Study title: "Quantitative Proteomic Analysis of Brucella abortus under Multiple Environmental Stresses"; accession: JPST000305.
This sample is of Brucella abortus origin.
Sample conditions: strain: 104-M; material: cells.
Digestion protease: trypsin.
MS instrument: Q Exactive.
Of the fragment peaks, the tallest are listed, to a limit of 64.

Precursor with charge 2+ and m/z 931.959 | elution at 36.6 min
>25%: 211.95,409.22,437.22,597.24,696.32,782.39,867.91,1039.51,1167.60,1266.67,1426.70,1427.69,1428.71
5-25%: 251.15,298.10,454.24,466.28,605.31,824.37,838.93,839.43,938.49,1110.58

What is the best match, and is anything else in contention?
GELHC[+57.0215]VGATTLEEYRK
Assignment confidence: near certain

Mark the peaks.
{"y3": 466.28, "y7": 938.49, "y9": 1110.58, "y10": 1167.60, "y11": 1266.67, "y12": 1426.70, "y13++": 782.39, "y14++": 838.93, "b4": 437.22, "b5": 597.24, "b6": 696.32, "b8": 824.37, "a4": 409.22, "int LH": 251.15, "int HC[+57.0215]": 298.10, "y14++ M+1": 839.43}

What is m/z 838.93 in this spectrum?
Peak m/z 838.93 -> y14++: the last 14 residues (LHCVGATTLEEYRK), charge 2+.

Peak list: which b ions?
b4, b5, b6 and b8.